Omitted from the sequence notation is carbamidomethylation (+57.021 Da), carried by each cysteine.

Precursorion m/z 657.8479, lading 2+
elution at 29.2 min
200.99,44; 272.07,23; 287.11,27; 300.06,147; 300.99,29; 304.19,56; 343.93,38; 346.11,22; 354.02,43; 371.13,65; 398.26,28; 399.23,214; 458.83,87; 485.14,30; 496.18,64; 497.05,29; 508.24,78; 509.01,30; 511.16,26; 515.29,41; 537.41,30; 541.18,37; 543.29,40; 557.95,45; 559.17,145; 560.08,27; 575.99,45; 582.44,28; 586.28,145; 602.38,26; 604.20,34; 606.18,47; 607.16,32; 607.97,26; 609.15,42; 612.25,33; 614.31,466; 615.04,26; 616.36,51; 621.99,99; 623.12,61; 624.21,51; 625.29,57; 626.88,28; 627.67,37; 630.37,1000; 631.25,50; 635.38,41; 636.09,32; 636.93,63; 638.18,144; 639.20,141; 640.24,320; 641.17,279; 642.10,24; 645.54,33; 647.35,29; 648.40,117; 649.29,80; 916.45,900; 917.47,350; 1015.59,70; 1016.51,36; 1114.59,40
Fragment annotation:
b2+: 200.99
a3+: 272.07
b3+: 300.06
y3+: 346.11
a4+: 371.13
b4+: 399.23
y9++: 458.83
b5+: 496.18
y9+: 916.45
y9+ isotope: 917.47
y10+: 1015.59
y10+ isotope: 1016.51
y11+: 1114.59
Best hit: AEVVPASSEVAQK (0.99)
Formula: C56H95N15O21
Theoretical neutral mass: 1313.6827 Da
Precursor error: -1.1 ppm
Cleavages seen: 5 of 12
Measured neutral mass: 1313.681 Da

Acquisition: Protease for the digest: trypsin. Fragmentation method: CID. Low-resolution MS/MS; allow 0.5 m/z on fragment masses.